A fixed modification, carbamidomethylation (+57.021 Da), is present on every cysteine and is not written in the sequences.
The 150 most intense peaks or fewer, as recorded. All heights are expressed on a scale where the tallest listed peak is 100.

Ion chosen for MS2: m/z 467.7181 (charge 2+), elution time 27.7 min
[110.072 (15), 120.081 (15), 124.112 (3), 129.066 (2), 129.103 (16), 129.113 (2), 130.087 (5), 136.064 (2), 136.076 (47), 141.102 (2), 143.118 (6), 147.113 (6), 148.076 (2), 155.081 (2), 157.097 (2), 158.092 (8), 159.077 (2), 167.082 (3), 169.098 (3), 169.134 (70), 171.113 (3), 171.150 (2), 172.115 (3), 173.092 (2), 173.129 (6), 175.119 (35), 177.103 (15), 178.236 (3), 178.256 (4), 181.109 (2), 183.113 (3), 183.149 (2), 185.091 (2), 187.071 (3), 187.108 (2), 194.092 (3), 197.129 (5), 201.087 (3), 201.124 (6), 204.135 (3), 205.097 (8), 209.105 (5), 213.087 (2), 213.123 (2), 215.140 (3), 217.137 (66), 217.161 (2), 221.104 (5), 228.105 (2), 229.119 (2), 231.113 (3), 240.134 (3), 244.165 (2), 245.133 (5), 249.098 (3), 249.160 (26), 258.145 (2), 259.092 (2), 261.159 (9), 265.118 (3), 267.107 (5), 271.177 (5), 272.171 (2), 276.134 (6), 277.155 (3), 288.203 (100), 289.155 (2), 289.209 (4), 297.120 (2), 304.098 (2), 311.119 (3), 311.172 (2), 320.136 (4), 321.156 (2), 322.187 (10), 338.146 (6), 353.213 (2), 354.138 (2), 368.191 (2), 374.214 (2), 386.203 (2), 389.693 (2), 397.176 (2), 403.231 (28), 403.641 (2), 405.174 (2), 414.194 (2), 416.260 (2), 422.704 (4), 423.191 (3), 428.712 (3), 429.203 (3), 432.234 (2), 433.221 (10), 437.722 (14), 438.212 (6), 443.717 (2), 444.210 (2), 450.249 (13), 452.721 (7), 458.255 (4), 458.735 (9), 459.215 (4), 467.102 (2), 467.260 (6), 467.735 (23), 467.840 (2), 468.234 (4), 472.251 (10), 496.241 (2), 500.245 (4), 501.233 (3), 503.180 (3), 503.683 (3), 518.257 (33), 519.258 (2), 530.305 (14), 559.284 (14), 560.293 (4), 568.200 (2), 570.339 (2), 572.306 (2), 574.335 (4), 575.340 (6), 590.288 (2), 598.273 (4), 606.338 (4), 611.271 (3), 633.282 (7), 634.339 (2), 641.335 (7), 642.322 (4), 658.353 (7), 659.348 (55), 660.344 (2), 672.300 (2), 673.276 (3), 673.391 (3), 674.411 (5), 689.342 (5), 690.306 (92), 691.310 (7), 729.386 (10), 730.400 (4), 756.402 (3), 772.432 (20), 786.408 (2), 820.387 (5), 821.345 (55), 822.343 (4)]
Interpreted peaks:
175.119 y1 +R
288.203 y2 +I
403.231 y3 +D
518.257 y4 +N(+0.98)
633.282 y5 +D
690.306 y6 +G
821.345 y7 +M
245.133 b2 +IM
158.092 y1-NH3
271.177 y2-NH3
386.203 y3-NH3
500.245 y4-H2O
501.233 y4-NH3
672.300 y6-H2O
673.276 y6-NH3
217.137 a2
201.124 internal-DI-CO
229.119 internal-DI
304.098 internal-MGD
129.113 Imm-R
289.209 y2 13C
519.258 y4 13C
691.310 y6 13C
822.343 y7 13C
Peptide: IMGDN(+0.98)DIR (very strong)
Modifications: deamidation on N5 | Elemental formula: C37H63N11O15S | Error: -1.0 ppm | Matched intensity: 39% | Bonds covered: 7 of 7 | Protein match: Aspartate-semialdehyde dehydrogenase (asd, Q2RJK9) | Location: 219-226 | Species: Moorella thermoacetica | Residues whose order the peaks leave open: none

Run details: The sample originates from Moorella thermoacetica ATCC 39073. Recorded for this sample: strain: ATCC 39073. Proteolysis was carried out with trypsin. Instrument: Orbitrap Fusion Lumos; fragmentation: HCD.